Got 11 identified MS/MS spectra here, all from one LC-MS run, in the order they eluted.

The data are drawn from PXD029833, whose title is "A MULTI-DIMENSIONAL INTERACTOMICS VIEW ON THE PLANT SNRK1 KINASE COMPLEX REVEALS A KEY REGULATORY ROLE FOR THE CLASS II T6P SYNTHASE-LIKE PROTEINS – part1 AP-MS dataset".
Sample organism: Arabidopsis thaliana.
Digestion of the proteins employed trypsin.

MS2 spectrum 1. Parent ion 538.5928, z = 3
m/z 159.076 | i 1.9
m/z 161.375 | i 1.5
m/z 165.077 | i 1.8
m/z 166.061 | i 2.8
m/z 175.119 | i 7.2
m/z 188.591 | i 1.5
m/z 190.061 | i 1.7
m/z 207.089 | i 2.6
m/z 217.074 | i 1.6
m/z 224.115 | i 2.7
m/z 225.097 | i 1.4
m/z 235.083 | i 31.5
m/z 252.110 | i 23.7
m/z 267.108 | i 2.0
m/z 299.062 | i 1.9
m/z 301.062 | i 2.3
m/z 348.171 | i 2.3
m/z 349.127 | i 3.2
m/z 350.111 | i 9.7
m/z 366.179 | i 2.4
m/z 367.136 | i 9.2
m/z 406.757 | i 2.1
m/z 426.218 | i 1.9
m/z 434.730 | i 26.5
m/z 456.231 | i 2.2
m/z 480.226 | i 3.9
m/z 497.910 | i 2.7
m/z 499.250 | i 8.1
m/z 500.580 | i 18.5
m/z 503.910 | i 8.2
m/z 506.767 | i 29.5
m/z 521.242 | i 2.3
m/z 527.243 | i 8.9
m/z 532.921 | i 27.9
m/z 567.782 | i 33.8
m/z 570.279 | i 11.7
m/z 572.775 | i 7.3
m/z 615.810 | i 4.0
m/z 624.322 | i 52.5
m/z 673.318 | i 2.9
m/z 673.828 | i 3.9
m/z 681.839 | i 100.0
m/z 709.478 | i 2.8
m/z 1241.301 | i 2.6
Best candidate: NHDLHEQR[Methyl]GGHSGR
Confidence: 85%
Modifications: methylation on R8
Chemical formula: C64H100N28O22
Theoretical neutral mass: 1612.7567 Da
Precursor neutral mass: 1612.757 Da
Peak identities:
m/z 175.119: y1 +R
m/z 456.231: y4 +HSG
m/z 570.279: y6 +GG
m/z 434.730: y8++ +QR[Methyl]
m/z 499.250: y9++ +E
m/z 567.782: y10++ +H
m/z 624.322: y11++ +L
m/z 681.839: y12++ +D
m/z 500.580: y13+++ +H
m/z 252.110: b2 +NH
m/z 367.136: b3 +D
m/z 480.226: b4 +L
m/z 426.218: y8-NH3++
m/z 615.810: y11-NH3++
m/z 673.318: y12-NH3++
m/z 235.083: b2-NH3
m/z 349.127: b3-H2O
m/z 350.111: b3-NH3
m/z 224.115: a2
m/z 532.921: prec-NH3+++
m/z 207.089: internal-HS-H2O
m/z 225.097: internal-HS
m/z 267.108: internal-HE
m/z 366.179: internal-HDL

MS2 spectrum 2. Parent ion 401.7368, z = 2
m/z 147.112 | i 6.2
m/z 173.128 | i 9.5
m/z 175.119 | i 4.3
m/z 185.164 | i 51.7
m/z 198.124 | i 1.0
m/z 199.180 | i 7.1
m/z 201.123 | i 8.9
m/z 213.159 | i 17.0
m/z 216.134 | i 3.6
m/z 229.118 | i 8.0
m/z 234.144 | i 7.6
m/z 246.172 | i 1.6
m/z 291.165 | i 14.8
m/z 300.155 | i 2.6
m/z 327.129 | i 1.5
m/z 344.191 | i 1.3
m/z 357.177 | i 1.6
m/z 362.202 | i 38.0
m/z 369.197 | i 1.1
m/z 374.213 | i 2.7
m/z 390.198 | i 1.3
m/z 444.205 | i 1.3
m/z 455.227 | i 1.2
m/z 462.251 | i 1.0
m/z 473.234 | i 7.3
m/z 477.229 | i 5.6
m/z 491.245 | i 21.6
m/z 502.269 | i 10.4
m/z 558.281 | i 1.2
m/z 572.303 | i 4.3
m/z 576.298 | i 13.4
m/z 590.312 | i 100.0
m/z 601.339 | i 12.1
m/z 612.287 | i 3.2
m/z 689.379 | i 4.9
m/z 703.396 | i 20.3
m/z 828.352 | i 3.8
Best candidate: VIVEAGSK
Confidence: 99%
Modifications: none
Chemical formula: C35H63N9O12
Theoretical neutral mass: 801.4596 Da
Precursor neutral mass: 801.459 Da
Peak identities:
m/z 147.112: y1 +K
m/z 234.144: y2 +S
m/z 291.165: y3 +G
m/z 362.202: y4 +A
m/z 491.245: y5 +E
m/z 590.312: y6 +V
m/z 703.396: y7 +I
m/z 213.159: b2 +VI
m/z 216.134: y2-H2O
m/z 344.191: y4-H2O
m/z 473.234: y5-H2O
m/z 572.303: y6-H2O
m/z 185.164: a2
m/z 201.123: internal-VE-CO
m/z 229.118: internal-VE
m/z 300.155: internal-VEA
m/z 357.177: internal-VEAG

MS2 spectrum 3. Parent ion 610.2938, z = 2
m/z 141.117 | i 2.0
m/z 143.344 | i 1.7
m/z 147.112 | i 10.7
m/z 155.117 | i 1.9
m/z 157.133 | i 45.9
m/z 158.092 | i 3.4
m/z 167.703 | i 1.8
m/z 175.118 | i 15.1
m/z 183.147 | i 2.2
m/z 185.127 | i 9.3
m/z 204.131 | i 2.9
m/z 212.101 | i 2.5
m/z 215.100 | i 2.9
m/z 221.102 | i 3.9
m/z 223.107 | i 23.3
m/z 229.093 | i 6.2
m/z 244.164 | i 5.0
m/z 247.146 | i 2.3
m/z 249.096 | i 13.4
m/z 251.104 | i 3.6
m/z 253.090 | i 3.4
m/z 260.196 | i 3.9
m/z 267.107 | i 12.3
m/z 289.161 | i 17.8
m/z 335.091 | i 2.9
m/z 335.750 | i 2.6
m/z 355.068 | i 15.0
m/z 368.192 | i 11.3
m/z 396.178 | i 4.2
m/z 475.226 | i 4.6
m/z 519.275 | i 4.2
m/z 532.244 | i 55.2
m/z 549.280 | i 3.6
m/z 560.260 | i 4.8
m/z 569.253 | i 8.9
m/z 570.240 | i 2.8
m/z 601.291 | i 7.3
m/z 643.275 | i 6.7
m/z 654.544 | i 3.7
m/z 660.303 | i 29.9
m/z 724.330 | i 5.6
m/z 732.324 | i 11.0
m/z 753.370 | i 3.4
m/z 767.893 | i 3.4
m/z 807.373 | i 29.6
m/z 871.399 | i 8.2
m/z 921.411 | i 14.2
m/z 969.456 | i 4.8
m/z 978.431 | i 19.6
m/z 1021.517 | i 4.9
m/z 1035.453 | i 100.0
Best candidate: AIGGNFQGGENR
Confidence: 99%
Modifications: none
Chemical formula: C50H78N18O18
Theoretical neutral mass: 1218.5741 Da
Precursor neutral mass: 1218.573 Da
Peak identities:
m/z 175.118: y1 +R
m/z 289.161: y2 +N
m/z 475.226: y4 +GE
m/z 532.244: y5 +G
m/z 660.303: y6 +Q
m/z 807.373: y7 +F
m/z 921.411: y8 +N
m/z 978.431: y9 +G
m/z 1035.453: y10 +G
m/z 185.127: b2 +AI
m/z 158.092: y1-NH3
m/z 643.275: y6-NH3
m/z 157.133: a2
m/z 601.291: prec-H2O++
m/z 229.093: internal-GGN

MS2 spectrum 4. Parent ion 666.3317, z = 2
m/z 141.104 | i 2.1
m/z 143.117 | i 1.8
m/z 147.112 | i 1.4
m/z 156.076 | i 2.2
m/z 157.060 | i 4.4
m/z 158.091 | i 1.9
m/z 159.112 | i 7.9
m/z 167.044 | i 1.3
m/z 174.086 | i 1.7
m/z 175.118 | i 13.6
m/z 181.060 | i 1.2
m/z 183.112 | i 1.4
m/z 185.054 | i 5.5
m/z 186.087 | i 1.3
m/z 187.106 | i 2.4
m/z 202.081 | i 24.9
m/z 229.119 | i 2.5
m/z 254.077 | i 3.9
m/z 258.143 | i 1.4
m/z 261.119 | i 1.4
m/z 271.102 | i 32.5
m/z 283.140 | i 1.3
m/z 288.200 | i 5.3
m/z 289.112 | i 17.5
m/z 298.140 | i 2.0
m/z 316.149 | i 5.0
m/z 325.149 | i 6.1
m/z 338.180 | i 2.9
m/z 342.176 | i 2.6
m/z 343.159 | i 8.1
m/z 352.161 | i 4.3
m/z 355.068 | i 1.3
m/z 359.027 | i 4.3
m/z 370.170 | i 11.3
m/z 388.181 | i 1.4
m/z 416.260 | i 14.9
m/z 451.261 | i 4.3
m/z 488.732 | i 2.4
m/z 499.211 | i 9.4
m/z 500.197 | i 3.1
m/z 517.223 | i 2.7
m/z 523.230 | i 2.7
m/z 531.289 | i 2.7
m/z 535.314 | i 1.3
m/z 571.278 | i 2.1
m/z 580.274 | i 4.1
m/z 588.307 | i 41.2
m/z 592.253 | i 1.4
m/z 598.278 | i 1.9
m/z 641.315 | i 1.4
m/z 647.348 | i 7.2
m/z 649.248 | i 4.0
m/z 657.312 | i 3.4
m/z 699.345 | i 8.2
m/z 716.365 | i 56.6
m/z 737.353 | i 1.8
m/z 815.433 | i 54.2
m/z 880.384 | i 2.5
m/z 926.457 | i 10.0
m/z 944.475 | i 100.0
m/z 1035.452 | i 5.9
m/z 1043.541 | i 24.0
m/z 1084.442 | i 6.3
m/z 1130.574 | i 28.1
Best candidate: SNSVEVQGDQIR
Confidence: 99%
Modifications: none
Chemical formula: C53H90N18O22
Theoretical neutral mass: 1330.6477 Da
Precursor neutral mass: 1330.649 Da
Peak identities:
m/z 175.118: y1 +R
m/z 288.200: y2 +I
m/z 416.260: y3 +Q
m/z 531.289: y4 +D
m/z 588.307: y5 +G
m/z 716.365: y6 +Q
m/z 815.433: y7 +V
m/z 944.475: y8 +E
m/z 1043.541: y9 +V
m/z 1130.574: y10 +S
m/z 202.081: b2 +SN
m/z 289.112: b3 +S
m/z 388.181: b4 +V
m/z 517.223: b5 +E
m/z 158.091: y1-NH3
m/z 571.278: y5-NH3
m/z 699.345: y6-NH3
m/z 926.457: y8-H2O
m/z 185.054: b2-NH3
m/z 271.102: b3-H2O
m/z 370.170: b4-H2O
m/z 499.211: b5-H2O
m/z 500.197: b5-NH3
m/z 598.278: b6-H2O
m/z 174.086: a2
m/z 261.119: a3
m/z 159.112: internal-SV-CO
m/z 186.087: internal-QG
m/z 187.106: internal-SV
m/z 229.119: internal-VE
m/z 298.140: internal-SVE-H2O
m/z 316.149: internal-SVE

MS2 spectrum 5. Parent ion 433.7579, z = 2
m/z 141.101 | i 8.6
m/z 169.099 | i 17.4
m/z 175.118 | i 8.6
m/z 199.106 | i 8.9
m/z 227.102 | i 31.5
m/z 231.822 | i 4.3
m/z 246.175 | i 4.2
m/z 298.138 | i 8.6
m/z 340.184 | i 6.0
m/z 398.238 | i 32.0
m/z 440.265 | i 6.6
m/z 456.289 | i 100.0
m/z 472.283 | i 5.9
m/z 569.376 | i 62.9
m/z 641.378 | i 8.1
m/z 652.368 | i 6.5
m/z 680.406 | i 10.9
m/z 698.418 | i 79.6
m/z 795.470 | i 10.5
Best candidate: APELPLAR
Confidence: 99%
Modifications: none
Chemical formula: C39H67N11O11
Theoretical neutral mass: 865.5022 Da
Precursor neutral mass: 865.501 Da
Peak identities:
m/z 175.118: y1 +R
m/z 456.289: y4 +PLA
m/z 569.376: y5 +L
m/z 698.418: y6 +E
m/z 795.470: y7 +P
m/z 398.238: y7++
m/z 169.099: b2 +AP
m/z 298.138: b3 +E
m/z 680.406: y6-H2O
m/z 141.101: a2
m/z 199.106: internal-PE-CO
m/z 227.102: internal-PE
m/z 340.184: internal-PEL

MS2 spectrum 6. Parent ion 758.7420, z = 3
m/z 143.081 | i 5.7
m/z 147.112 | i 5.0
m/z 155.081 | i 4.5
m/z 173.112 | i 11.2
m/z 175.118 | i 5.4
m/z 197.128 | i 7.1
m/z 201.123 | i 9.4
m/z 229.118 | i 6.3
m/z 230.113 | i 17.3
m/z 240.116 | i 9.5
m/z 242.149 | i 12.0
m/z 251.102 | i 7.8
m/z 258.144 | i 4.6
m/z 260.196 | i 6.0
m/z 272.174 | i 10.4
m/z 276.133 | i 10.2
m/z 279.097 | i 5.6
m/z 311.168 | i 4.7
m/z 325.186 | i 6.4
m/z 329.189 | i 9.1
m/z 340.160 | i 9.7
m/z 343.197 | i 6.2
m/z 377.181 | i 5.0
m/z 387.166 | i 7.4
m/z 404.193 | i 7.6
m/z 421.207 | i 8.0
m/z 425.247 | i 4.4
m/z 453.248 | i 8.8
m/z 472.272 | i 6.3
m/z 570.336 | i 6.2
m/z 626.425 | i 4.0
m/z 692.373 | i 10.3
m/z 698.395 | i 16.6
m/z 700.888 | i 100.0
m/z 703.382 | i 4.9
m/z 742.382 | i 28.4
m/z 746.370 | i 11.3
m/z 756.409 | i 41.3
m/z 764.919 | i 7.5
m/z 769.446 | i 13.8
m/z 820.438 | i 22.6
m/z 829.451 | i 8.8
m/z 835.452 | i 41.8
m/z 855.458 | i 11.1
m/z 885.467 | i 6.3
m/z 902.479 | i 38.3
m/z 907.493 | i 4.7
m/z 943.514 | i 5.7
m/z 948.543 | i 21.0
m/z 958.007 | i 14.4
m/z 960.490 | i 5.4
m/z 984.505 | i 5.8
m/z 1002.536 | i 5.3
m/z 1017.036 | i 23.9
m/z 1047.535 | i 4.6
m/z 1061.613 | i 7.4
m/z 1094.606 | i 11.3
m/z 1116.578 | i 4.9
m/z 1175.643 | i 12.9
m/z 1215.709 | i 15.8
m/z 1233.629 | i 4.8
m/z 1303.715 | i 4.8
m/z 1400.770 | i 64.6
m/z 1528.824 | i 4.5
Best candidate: AAVTQFQQPGANLIHQQLGPR
Confidence: 99%
Modifications: none
Chemical formula: C100H160N32O29
Theoretical neutral mass: 2273.2029 Da
Precursor neutral mass: 2273.204 Da
Peak identities:
m/z 175.118: y1 +R
m/z 272.174: y2 +P
m/z 329.189: y3 +G
m/z 570.336: y5 +QL
m/z 698.395: y6 +Q
m/z 835.452: y7 +H
m/z 948.543: y8 +I
m/z 1061.613: y9 +L
m/z 1175.643: y10 +N
m/z 1303.715: y12 +GA
m/z 1400.770: y13 +P
m/z 700.888: y13++
m/z 1528.824: y14 +Q
m/z 764.919: y14++
m/z 902.479: y16++ +FQ
m/z 1017.036: y18++ +TQ
m/z 143.081: b2 +AA
m/z 242.149: b3 +V
m/z 343.197: b4 +T
m/z 746.370: b7 +QFQ
m/z 425.247: y4-NH3
m/z 692.373: y13-NH3++
m/z 756.409: y14-NH3++
m/z 820.438: y15-NH3++
m/z 958.007: y17-NH3++
m/z 325.186: b4-H2O
m/z 453.248: b5-H2O
m/z 155.081: internal-PG
m/z 201.123: internal-VT
m/z 230.113: internal-TQ
m/z 276.133: internal-QF
m/z 340.160: internal-PGAN
m/z 377.181: internal-TQF
m/z 404.193: internal-QFQ

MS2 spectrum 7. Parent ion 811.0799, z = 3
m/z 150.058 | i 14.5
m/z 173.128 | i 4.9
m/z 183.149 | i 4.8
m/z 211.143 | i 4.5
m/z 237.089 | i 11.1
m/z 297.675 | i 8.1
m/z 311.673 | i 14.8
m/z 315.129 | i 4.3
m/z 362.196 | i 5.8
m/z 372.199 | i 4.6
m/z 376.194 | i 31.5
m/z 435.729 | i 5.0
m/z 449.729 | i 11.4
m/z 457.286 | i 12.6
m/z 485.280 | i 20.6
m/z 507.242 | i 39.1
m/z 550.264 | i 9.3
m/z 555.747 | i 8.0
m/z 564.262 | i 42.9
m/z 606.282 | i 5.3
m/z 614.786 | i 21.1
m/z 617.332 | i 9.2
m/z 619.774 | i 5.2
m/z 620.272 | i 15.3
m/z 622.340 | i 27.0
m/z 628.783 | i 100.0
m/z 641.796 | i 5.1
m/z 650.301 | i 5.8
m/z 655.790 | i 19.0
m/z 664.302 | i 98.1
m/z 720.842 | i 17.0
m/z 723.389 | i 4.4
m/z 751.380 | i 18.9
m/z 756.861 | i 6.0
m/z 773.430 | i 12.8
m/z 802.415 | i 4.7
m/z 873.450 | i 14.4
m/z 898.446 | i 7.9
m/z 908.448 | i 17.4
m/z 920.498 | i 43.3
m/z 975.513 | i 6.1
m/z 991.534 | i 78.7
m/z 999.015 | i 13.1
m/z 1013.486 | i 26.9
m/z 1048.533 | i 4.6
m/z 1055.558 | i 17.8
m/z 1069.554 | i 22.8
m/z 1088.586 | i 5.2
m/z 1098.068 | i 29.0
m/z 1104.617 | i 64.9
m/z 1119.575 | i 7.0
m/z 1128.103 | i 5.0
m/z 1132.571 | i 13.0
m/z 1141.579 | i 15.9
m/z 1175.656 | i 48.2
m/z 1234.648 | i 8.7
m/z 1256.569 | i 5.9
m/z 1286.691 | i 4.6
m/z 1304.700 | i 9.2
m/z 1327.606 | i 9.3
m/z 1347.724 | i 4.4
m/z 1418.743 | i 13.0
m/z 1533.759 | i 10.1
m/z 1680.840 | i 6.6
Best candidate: RTNLHEFDNEALAFRPILGSM
Confidence: 99%
Modifications: none
Chemical formula: C107H167N31O32S
Theoretical neutral mass: 2430.2114 Da
Precursor neutral mass: 2430.218 Da
Peak identities:
m/z 150.058: y1 +M
m/z 237.089: y2 +S
m/z 617.332: y6
m/z 773.430: y7 +R
m/z 920.498: y8 +F
m/z 991.534: y9 +A
m/z 1104.617: y10 +L
m/z 1175.656: y11 +A
m/z 1304.700: y12 +E
m/z 1418.743: y13 +N
m/z 1533.759: y14 +D
m/z 1680.840: y15 +F
m/z 372.199: b3 +RTN
m/z 485.280: b4 +L
m/z 622.340: b5 +H
m/z 311.673: b5++
m/z 751.380: b6 +E
m/z 376.194: b6++
m/z 898.446: b7 +F
m/z 449.729: b7++
m/z 507.242: b8++ +D
m/z 564.262: b9++ +N
m/z 1256.569: b10 +E
m/z 628.783: b10++
m/z 1327.606: b11 +A
m/z 664.302: b11++
m/z 720.842: b12++ +L
m/z 1069.554: b18++
m/z 1098.068: b19++ +G
m/z 1141.579: b20++ +S
m/z 1286.691: y12-H2O
m/z 555.747: b9-NH3++
m/z 619.774: b10-H2O++
m/z 620.272: b10-NH3++
m/z 655.790: b11-NH3++
m/z 1132.571: b20-H2O++
m/z 457.286: a4
m/z 723.389: a6
m/z 183.149: internal-PI-CO
m/z 211.143: internal-PI
m/z 315.129: internal-NEA

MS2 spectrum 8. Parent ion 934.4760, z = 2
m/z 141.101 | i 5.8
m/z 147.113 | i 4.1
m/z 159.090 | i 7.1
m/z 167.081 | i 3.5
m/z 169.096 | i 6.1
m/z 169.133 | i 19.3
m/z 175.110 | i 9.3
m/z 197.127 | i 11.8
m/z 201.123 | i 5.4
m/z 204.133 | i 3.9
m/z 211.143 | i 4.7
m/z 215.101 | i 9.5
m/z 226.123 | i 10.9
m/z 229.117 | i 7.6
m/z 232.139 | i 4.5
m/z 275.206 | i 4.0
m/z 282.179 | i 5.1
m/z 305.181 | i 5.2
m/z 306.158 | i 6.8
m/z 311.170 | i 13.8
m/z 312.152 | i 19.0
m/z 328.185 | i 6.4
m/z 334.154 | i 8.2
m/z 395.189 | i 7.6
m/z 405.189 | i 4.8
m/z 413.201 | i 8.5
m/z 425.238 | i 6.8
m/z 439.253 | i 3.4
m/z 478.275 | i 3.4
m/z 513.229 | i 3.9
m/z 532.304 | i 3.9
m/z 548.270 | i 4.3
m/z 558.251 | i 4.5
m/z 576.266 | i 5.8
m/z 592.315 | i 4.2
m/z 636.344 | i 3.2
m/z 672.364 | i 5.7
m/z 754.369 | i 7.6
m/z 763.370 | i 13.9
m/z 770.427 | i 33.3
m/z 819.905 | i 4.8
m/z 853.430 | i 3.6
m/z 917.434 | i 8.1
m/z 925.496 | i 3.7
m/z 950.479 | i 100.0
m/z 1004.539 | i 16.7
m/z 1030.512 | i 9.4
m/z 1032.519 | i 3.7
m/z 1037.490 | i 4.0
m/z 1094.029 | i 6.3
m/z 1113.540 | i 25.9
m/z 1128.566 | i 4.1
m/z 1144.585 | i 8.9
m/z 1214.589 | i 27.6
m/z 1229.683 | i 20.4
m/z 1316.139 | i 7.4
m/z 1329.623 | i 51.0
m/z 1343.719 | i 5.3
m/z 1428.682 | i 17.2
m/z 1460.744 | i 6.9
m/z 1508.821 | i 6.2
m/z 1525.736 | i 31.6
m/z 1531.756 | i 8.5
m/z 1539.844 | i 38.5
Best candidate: LDLPVDTYPNFNFVGR isolated at M+1
Confidence: 99%
Modifications: none
Chemical formula: C87H127N21O25
Theoretical neutral mass: 1865.9312 Da
Precursor neutral mass: 1866.937 Da (M+1 peak)
Peak identities:
m/z 232.139: y2 +GR
m/z 478.275: y4 +FV
m/z 592.315: y5 +N
m/z 853.430: y7 +NF
m/z 950.479: y8 +P
m/z 1113.540: y9 +Y
m/z 1214.589: y10 +T
m/z 1329.623: y11 +D
m/z 1428.682: y12 +V
m/z 1525.736: y13 +P
m/z 763.370: y13++
m/z 819.905: y14++ +L
m/z 229.117: b2 +LD
m/z 439.253: b4 +LP
m/z 754.369: y13-H2O++
m/z 201.123: a2
m/z 169.133: internal-PV-CO
m/z 197.127: internal-PV
m/z 211.143: internal-LP
m/z 215.101: internal-VD
m/z 312.152: internal-PVD
m/z 413.201: internal-PVDT
m/z 425.238: internal-DLPV
m/z 576.266: internal-PVDTY

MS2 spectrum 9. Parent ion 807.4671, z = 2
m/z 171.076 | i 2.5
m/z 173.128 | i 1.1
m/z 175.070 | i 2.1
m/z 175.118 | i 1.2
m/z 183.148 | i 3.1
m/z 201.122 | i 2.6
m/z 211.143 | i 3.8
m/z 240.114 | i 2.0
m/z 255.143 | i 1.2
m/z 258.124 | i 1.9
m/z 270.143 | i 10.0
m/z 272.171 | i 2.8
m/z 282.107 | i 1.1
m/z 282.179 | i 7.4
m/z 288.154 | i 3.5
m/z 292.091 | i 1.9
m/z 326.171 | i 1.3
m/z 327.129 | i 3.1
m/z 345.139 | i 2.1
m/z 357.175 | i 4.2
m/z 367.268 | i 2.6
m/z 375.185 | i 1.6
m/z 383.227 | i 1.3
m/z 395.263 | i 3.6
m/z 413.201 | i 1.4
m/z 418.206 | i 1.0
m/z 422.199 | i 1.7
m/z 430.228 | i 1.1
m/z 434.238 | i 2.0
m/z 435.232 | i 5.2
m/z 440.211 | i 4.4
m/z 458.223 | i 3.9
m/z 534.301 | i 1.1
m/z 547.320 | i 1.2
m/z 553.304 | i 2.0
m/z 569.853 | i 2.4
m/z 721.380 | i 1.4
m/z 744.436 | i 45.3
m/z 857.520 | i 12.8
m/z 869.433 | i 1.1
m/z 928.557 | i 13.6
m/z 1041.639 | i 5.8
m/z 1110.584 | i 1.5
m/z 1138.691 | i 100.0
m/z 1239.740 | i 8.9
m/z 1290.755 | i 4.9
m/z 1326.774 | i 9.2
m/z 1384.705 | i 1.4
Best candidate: SSLSTPLAIPLVYPR
Confidence: 99%
Modifications: none
Chemical formula: C75H124N18O21
Theoretical neutral mass: 1612.9188 Da
Precursor neutral mass: 1612.920 Da
Peak identities:
m/z 175.118: y1 +R
m/z 272.171: y2 +P
m/z 435.232: y3 +Y
m/z 534.301: y4 +V
m/z 744.436: y6 +PL
m/z 857.520: y7 +I
m/z 928.557: y8 +A
m/z 1041.639: y9 +L
m/z 1138.691: y10 +P
m/z 569.853: y10++
m/z 1239.740: y11 +T
m/z 1326.774: y12 +S
m/z 175.070: b2 +SS
m/z 288.154: b3 +L
m/z 375.185: b4 +S
m/z 255.143: y2-NH3
m/z 418.206: y3-NH3
m/z 270.143: b3-H2O
m/z 357.175: b4-H2O
m/z 458.223: b5-H2O
m/z 173.128: internal-SL-CO
m/z 183.148: internal-PL-CO
m/z 201.122: internal-SL
m/z 211.143: internal-PL
m/z 282.179: internal-PLA
m/z 383.227: internal-TPLA
m/z 395.263: internal-PLAI

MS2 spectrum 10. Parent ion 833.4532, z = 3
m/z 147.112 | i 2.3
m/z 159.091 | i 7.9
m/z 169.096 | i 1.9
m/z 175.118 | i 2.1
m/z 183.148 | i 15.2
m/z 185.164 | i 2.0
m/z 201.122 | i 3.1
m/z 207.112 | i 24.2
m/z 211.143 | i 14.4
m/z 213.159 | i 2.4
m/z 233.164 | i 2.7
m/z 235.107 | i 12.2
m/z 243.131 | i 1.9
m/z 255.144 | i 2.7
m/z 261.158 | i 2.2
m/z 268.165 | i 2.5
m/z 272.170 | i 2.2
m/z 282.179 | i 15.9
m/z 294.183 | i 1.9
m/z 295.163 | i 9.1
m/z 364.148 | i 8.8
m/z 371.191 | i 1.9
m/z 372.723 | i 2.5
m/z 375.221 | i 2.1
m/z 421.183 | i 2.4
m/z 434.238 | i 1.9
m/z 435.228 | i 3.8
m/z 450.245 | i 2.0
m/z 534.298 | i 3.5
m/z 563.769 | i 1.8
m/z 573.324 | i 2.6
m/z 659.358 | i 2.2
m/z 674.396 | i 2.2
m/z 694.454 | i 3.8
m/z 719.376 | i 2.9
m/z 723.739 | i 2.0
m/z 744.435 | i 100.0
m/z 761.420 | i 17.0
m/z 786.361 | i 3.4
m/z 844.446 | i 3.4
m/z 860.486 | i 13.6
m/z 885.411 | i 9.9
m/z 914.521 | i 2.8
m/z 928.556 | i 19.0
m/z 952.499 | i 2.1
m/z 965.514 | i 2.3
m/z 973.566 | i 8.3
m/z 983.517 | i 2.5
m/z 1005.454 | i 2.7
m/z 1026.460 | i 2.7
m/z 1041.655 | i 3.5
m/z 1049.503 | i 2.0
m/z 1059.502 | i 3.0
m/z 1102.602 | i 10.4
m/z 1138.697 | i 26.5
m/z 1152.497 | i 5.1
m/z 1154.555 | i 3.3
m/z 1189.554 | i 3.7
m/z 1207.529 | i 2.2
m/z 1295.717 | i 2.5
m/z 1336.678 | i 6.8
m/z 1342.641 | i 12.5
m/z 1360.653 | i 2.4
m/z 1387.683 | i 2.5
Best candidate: SFWIN[Deamidated]HVSSLSTPLAIPLVYPR
Confidence: 95%
Modifications: deamidation on N5
Chemical formula: C119H180N28O31
Theoretical neutral mass: 2497.3369 Da
Precursor neutral mass: 2497.338 Da
Peak identities:
m/z 175.118: y1 +R
m/z 272.170: y2 +P
m/z 435.228: y3 +Y
m/z 534.298: y4 +V
m/z 744.435: y6 +PL
m/z 372.723: y6++
m/z 928.556: y8 +AI
m/z 1041.655: y9 +L
m/z 1138.697: y10 +P
m/z 235.107: b2 +SF
m/z 421.183: b3 +W
m/z 786.361: b6 +IN[Deamidated]H
m/z 885.411: b7 +V
m/z 1059.502: b9 +SS
m/z 1360.653: b12 +LST
m/z 255.144: y2-NH3
m/z 1154.555: b10-H2O
m/z 1342.641: b12-H2O
m/z 207.112: a2
m/z 183.148: internal-PL-CO
m/z 185.164: internal-LV-CO
m/z 201.122: internal-SL
m/z 211.143: internal-PL
m/z 213.159: internal-LV
m/z 282.179: internal-PLA
m/z 159.091: immonium W

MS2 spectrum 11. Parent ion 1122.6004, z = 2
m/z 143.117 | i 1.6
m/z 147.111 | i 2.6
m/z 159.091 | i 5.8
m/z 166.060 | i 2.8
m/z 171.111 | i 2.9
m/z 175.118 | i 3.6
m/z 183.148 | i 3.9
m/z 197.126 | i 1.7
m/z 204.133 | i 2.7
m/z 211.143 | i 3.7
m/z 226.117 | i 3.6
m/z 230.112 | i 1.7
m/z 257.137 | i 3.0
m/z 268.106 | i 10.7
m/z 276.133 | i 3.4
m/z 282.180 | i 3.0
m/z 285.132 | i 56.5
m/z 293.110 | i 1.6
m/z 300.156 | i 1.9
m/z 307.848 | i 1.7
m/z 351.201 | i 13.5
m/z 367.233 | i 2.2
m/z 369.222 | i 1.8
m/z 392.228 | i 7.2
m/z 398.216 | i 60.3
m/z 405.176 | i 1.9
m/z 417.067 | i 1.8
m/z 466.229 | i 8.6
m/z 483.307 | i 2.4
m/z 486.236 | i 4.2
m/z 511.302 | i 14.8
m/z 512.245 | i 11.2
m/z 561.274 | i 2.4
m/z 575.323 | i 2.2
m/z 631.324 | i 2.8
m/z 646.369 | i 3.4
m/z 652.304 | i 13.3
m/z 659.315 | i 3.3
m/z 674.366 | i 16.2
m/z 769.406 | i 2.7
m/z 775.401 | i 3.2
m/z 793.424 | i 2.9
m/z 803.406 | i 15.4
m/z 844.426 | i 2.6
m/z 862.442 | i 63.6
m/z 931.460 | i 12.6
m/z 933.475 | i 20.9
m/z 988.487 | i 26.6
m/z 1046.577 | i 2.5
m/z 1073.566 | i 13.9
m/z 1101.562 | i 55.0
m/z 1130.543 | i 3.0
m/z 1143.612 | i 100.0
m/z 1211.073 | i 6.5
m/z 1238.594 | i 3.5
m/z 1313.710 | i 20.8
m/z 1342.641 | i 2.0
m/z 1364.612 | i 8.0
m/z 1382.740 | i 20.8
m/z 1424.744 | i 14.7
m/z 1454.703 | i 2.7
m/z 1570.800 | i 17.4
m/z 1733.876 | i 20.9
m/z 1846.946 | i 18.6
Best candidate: FHILYEQGIPLAPLWDFGK
Confidence: 99%
Modifications: none
Chemical formula: C111H158N24O26
Theoretical neutral mass: 2243.1779 Da
Precursor neutral mass: 2243.186 Da
Peak identities:
m/z 147.111: y1 +K
m/z 204.133: y2 +G
m/z 351.201: y3 +F
m/z 466.229: y4 +D
m/z 652.304: y5 +W
m/z 862.442: y7 +PL
m/z 933.475: y8 +A
m/z 1143.612: y10 +PL
m/z 1313.710: y12 +GI
m/z 1570.800: y14 +EQ
m/z 1733.876: y15 +Y
m/z 1846.946: y16 +L
m/z 285.132: b2 +FH
m/z 398.216: b3 +I
m/z 511.302: b4 +L
m/z 674.366: b5 +Y
m/z 803.406: b6 +E
m/z 931.460: b7 +Q
m/z 988.487: b8 +G
m/z 1101.562: b9 +I
m/z 1382.740: b12 +PLA
m/z 844.426: y7-H2O
m/z 1424.744: y13-NH3
m/z 257.137: a2
m/z 483.307: a4
m/z 646.369: a5
m/z 1073.566: a9
m/z 143.117: internal-GI-CO
m/z 171.111: internal-GI
m/z 183.148: internal-IP-CO
m/z 211.143: internal-IP
m/z 282.180: internal-PLA
m/z 293.110: internal-YE
m/z 512.245: internal-PLWD
m/z 659.315: internal-PLWDF
m/z 159.091: immonium W